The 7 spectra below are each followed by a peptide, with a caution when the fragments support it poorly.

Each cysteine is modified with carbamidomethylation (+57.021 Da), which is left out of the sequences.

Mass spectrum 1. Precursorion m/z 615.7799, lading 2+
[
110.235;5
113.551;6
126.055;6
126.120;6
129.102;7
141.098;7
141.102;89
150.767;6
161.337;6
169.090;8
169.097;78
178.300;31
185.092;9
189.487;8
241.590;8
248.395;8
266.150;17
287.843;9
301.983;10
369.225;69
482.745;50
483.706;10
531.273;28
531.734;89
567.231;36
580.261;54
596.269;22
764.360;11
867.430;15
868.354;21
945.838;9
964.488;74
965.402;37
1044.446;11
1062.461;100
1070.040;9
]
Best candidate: not identified
Observed mass: 1229.545 Da

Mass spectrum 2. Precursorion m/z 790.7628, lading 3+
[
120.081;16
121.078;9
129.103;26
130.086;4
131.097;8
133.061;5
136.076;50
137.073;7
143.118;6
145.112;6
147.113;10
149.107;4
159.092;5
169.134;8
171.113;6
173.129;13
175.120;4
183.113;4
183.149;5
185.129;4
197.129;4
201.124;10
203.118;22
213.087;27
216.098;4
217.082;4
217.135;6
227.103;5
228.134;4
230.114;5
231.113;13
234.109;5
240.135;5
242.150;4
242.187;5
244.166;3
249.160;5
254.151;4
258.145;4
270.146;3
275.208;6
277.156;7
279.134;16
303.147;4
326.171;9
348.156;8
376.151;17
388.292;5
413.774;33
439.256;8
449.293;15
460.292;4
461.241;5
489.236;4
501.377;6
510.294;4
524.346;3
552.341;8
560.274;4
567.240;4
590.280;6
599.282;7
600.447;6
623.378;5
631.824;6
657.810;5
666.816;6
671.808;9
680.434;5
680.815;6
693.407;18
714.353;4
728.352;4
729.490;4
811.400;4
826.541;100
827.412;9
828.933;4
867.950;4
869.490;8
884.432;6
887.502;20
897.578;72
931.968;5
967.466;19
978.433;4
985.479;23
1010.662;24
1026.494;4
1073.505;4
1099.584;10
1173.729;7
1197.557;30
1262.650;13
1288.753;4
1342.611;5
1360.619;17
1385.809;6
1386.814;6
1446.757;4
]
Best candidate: KLAFS(ph)TVGTPDYIAPEVLLKK
Match confidence: likely, 75%
Alternative assignments: KLAFST(ph)VGTPDYIAPEVLLKK - unlikely, 20%
The site of the modification is ambiguous.
Observed mass: 2369.267 Da
Explained peaks for the first candidate:
| m/z | ion |
|---|---|
| 147.113 | y1+ |
| 275.208 | y2+ |
| 388.292 | y3+ |
| 501.377 | y4+ |
| 600.447 | y5+ |
| 729.490 | y6+ |
| 826.541 | y7+ |
| 413.774 | y7++ |
| 897.578 | y8+ |
| 449.293 | y8++ |
| 1010.662 | y9+ |
| 1173.729 | y10+ |
| 1288.753 | y11+ |
| 1385.809 | y12+ |
| 693.407 | y12++ |
| 242.187 | b2+ |
| 460.292 | b4+ |
| 827.412 | b7+ |
| 884.432 | b8+ |
| 985.479 | b9+ |
| 1197.557 | b11+ |
| 599.282 | b11++ |
| 1360.619 | b12+ |
| 680.815 | b12++ |
| 129.103 | y1-H2O+ |
| 130.086 | y1-NH3+ |
| 887.502 | b9-H3PO4+ |
| 967.466 | b9-H2O+ |
| 1099.584 | b11-H3PO4+ |
| 590.280 | b11-H2O++ |
| 1262.650 | b12-H3PO4+ |
| 1342.611 | b12-H2O+ |
| 631.824 | b12-H3PO4++ |
| 671.808 | b12-H2O++ |
| 1446.757 | b14-H3PO4+ |
| 173.129 | internal-TV-CO |
| 183.113 | internal-TV-H2O |
| 185.129 | internal-LA |
| 201.124 | internal-TV |
| 213.087 | internal-PD |
| 227.103 | internal-PE |
| 240.135 | internal-TVG-H2O |
| 249.160 | internal-YI-CO |
| 258.145 | internal-TVG |
| 277.156 | internal-YI |
| 326.171 | internal-PEV |
| 376.151 | internal-PDY |
| 439.256 | internal-PEVL |
| 489.236 | internal-PDYI |
| 552.341 | internal-PEVLL |
| 560.274 | internal-PDYIA |
| 680.434 | internal-PEVLLK |
| 120.081 | imm(F) |
| 136.076 | imm(Y) |
| 1386.814 | y12+ isotope |

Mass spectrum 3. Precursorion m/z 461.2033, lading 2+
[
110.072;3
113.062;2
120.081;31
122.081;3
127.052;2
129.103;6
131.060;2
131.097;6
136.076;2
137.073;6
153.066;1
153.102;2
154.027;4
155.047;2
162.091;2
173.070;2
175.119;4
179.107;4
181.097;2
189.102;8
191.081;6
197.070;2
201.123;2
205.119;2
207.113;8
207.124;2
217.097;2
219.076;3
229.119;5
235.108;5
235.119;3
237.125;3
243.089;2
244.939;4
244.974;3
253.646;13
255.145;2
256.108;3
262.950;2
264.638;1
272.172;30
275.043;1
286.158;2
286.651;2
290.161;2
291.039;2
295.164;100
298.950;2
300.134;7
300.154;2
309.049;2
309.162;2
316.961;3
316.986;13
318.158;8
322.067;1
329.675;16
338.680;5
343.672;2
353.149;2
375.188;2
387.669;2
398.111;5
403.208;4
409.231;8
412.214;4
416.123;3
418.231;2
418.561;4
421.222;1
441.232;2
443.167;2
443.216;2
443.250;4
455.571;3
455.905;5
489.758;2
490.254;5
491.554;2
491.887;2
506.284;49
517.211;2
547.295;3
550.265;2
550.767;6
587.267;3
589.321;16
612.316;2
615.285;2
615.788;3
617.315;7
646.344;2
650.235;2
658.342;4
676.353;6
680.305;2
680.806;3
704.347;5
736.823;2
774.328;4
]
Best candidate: FST(ph)PHPR
Match confidence: confident, 99%
Mass error: +1.6 ppm | Observed mass: 920.392 Da | Residues the ladder does not order: none
Explained peaks:
| m/z | ion |
|---|---|
| 175.119 | y1+ |
| 272.172 | y2+ |
| 409.231 | y3+ |
| 506.284 | y4+ |
| 253.646 | y4++ |
| 774.328 | y6+ |
| 387.669 | y6++ |
| 235.108 | b2+ |
| 416.123 | b3+ |
| 650.235 | b5+ |
| 255.145 | y2-NH3+ |
| 589.321 | y5-H3PO4+ |
| 295.164 | y5-H3PO4++ |
| 676.353 | y6-H3PO4+ |
| 338.680 | y6-H3PO4++ |
| 217.097 | b2-H2O+ |
| 398.111 | b3-H2O+ |
| 207.113 | a2+ |
| 412.214 | parent-H3PO4++ |
| 207.124 | internal-PH-CO |
| 235.119 | internal-PH |
| 110.072 | imm(H) |
| 120.081 | imm(F) |

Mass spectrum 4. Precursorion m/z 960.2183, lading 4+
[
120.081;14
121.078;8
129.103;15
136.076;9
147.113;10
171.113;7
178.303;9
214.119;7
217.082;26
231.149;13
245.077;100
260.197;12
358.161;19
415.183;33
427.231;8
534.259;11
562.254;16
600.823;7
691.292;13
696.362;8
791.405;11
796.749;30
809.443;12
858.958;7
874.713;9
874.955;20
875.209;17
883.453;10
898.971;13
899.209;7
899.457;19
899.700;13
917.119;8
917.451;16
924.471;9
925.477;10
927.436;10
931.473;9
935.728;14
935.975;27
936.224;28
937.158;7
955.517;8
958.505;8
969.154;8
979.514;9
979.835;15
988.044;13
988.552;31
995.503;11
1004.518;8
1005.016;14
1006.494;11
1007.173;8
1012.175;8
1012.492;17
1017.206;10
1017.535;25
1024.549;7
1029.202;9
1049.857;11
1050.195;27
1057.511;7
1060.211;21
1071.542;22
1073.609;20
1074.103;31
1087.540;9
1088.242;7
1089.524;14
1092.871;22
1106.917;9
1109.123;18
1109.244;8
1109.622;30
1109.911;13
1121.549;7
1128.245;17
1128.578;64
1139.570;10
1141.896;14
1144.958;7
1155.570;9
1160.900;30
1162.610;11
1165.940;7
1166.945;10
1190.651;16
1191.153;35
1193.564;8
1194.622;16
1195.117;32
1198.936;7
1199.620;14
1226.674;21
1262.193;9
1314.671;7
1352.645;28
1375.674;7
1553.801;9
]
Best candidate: DELGFEIERPPS(ph)PPM(ox)HLAAGLGIDKFDLYGSEIK
Match confidence: confident, 98%
Mass error: +1.8 ppm | Observed mass: 3836.844 Da | Residues the ladder does not order: P10-S12, P13-H16, A18-I23, Y29-G30, S31-E32
Explained peaks:
| m/z | ion |
|---|---|
| 147.113 | y1+ |
| 260.197 | y2+ |
| 696.362 | y6+ |
| 809.443 | y7+ |
| 924.471 | y8+ |
| 1071.542 | y9+ |
| 1199.620 | y10+ |
| 1314.671 | y11+ |
| 898.971 | y17++ |
| 955.517 | y18++ |
| 1194.622 | y22++ |
| 796.749 | y22+++ |
| 917.119 | y25+++ |
| 969.154 | y26+++ |
| 1012.175 | y27+++ |
| 1049.857 | y28+++ |
| 1092.871 | y29+++ |
| 1141.896 | y30+++ |
| 1160.900 | y31+++ |
| 899.209 | y32++++ |
| 931.473 | y33++++ |
| 245.077 | b2+ |
| 358.161 | b3+ |
| 415.183 | b4+ |
| 562.254 | b5+ |
| 691.292 | b6+ |
| 1089.524 | b9+ |
| 1121.549 | b30+++ |
| 1193.564 | b32+++ |
| 129.103 | y1-H2O+ |
| 1162.610 | y22-CH4SO++ |
| 1352.645 | b12-H3PO4+ |
| 1128.578 | b21-H3PO4++ |
| 1375.674 | b25-NH3++ |
| 217.082 | a2+ |
| 534.259 | a5+ |
| 935.728 | parent-H3PO4++++ |
| 171.113 | internal-LG |
| 120.081 | imm(F) |
| 136.076 | imm(Y) |
| 899.457 | y32++++ isotope |
| 899.700 | y32++++ 2nd isotope |
| 917.451 | y25+++ isotope |
| 925.477 | y8+ isotope |
| 935.975 | parent-H3PO4++++ isotope |
| 936.224 | parent-H3PO4++++ 2nd isotope |
| 1050.195 | y28+++ isotope |
| 1195.117 | y22++ isotope |

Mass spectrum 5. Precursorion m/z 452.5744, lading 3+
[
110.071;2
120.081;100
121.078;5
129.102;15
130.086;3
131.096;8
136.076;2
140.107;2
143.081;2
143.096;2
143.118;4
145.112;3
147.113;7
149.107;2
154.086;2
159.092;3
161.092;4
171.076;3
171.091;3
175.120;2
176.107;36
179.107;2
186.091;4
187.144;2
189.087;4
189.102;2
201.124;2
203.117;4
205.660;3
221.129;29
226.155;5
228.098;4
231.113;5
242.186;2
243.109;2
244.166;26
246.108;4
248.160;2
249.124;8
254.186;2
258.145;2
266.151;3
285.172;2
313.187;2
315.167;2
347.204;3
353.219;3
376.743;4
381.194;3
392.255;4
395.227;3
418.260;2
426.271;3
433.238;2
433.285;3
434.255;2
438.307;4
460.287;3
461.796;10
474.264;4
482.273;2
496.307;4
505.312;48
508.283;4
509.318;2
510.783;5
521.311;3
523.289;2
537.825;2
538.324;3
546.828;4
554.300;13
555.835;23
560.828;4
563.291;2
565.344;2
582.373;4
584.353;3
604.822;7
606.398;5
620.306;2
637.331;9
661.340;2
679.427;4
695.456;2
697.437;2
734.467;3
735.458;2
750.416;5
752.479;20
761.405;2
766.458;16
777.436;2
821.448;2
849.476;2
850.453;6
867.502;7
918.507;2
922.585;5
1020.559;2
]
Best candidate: FTSGLGIRLS(ph)PK
Match confidence: confident, 99%
Mass error: +0.3 ppm | Observed mass: 1354.701 Da | Residues the ladder does not order: G6-S10
Explained peaks:
| m/z | ion |
|---|---|
| 147.113 | y1+ |
| 244.166 | y2+ |
| 850.453 | y7+ |
| 482.273 | y8++ |
| 1020.559 | y9+ |
| 510.783 | y9++ |
| 554.300 | y10++ |
| 604.822 | y11++ |
| 249.124 | b2+ |
| 129.102 | y1-H2O+ |
| 130.086 | y1-NH3+ |
| 226.155 | y2-H2O+ |
| 313.187 | y3-H3PO4+ |
| 426.271 | y4-H3PO4+ |
| 582.373 | y5-H3PO4+ |
| 695.456 | y6-H3PO4+ |
| 752.479 | y7-H3PO4+ |
| 376.743 | y7-H3PO4++ |
| 433.285 | y8-H3PO4++ |
| 922.585 | y9-H3PO4+ |
| 461.796 | y9-H3PO4++ |
| 505.312 | y10-H3PO4++ |
| 555.835 | y11-H3PO4++ |
| 231.113 | b2-H2O+ |
| 221.129 | a2+ |
| 161.092 | internal-TS-CO |
| 171.076 | internal-TS-H2O |
| 189.087 | internal-TS |
| 228.098 | internal-TSG-H2O |
| 246.108 | internal-TSG |
| 258.145 | internal-SGL |
| 315.167 | internal-SGLG |
| 120.081 | imm(F) |

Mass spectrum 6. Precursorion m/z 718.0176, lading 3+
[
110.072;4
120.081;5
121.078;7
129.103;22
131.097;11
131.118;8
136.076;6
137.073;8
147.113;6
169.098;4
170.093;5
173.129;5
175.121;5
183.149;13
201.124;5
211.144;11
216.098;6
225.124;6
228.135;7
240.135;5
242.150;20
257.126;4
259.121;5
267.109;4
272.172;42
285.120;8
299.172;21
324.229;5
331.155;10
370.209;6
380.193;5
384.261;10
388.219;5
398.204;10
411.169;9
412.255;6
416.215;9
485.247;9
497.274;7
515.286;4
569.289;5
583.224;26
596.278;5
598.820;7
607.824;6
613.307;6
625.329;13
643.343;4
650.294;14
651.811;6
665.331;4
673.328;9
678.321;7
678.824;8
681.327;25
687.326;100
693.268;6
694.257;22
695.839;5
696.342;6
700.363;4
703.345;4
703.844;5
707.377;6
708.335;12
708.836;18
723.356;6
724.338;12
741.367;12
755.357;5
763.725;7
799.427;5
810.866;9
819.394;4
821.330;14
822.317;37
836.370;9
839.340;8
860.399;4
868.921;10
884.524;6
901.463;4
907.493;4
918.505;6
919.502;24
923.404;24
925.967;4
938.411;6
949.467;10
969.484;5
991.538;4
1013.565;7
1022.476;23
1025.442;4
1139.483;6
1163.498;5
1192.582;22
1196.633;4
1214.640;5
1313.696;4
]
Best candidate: GGTSLVQKLENSVQQGSS(ph)PR
Match confidence: probable, 90%
Alternative assignments: GGTSLVQKLENSVQQGS(ph)SPR - unlikely, 5%
The site of the modification is ambiguous.
Mass error: -0.5 ppm | Observed mass: 2151.031 Da | Residues the ladder does not order: G1-T3, S4-L5, K8-L9, G16-S18
Explained peaks for the first candidate:
| m/z | ion |
|---|---|
| 175.121 | y1+ |
| 272.172 | y2+ |
| 583.224 | y5+ |
| 839.340 | y7+ |
| 938.411 | y8+ |
| 1025.442 | y9+ |
| 1139.483 | y10+ |
| 755.357 | y13++ |
| 819.394 | y14++ |
| 868.921 | y15++ |
| 216.098 | b3+ |
| 416.215 | b5+ |
| 515.286 | b6+ |
| 643.343 | b7+ |
| 884.524 | b9+ |
| 1013.565 | b10+ |
| 1214.640 | b12+ |
| 607.824 | b12++ |
| 1313.696 | b13+ |
| 485.247 | y5-H3PO4+ |
| 613.307 | y6-H3PO4+ |
| 693.268 | y6-H2O+ |
| 694.257 | y6-NH3+ |
| 741.367 | y7-H3PO4+ |
| 821.330 | y7-H2O+ |
| 822.317 | y7-NH3+ |
| 411.169 | y7-H2O++ |
| 285.120 | b4-H2O+ |
| 398.204 | b5-H2O+ |
| 497.274 | b6-H2O+ |
| 625.329 | b7-H2O+ |
| 1196.633 | b12-H2O+ |
| 598.820 | b12-H2O++ |
| 388.219 | a5+ |

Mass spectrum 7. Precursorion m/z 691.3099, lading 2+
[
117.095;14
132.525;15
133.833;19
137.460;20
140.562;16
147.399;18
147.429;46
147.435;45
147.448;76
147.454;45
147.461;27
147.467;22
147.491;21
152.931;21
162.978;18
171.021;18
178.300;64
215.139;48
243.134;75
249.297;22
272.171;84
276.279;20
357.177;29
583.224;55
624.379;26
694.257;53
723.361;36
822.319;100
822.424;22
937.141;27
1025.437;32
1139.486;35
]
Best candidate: unidentified
Observed mass: 1380.605 Da

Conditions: Sample organism: Arabidopsis thaliana. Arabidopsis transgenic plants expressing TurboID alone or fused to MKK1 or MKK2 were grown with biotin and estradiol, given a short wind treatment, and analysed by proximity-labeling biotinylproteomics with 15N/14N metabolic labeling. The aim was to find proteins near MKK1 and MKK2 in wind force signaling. Instrument of acquisition: Orbitrap Fusion Lumos.